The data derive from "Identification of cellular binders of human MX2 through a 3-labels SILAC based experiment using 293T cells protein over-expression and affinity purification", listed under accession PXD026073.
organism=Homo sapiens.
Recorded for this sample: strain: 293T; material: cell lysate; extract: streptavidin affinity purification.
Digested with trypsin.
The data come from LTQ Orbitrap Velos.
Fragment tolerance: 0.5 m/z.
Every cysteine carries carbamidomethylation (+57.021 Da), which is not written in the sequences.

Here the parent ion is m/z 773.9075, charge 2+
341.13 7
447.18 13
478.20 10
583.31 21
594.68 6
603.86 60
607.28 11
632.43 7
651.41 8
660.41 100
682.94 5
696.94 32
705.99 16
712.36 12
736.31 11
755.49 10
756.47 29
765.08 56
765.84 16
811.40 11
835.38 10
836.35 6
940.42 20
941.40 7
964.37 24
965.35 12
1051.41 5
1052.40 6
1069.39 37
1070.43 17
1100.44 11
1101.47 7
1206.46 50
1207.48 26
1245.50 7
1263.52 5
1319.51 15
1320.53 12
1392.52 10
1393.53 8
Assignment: NIIHEEVEK[+8.0142]YEK[+8.0142] (confidence 99%)
Identified fragments: b3 at 341.13 | y3 at 447.18 | b4 at 478.20 | y4 at 583.31 | y9-H2O++ at 594.68 | y9++ at 603.86 | b5 at 607.28 | b10++ at 632.43 | y10-H2O++ at 651.41 | y10++ at 660.41 | b11++ at 696.94 | y5 at 712.36 | b6 at 736.31 | prec-H2O++ at 765.08 | y6 at 811.40 | b7 at 835.38 | b7 13C at 836.35 | y7 at 940.42 | y7 13C at 941.40 | b8 at 964.37 | b8 13C at 965.35 | y8-H2O at 1051.41 | y8-NH3 at 1052.40 | y8 at 1069.39 | y8 13C at 1070.43 | b9 at 1100.44 | b9 13C at 1101.47 | y9 at 1206.46 | y9 13C at 1207.48 | b10-H2O at 1245.50 | b10 at 1263.52 | y10 at 1319.51 | y10 13C at 1320.53 | b11 at 1392.52 | b11 13C at 1393.53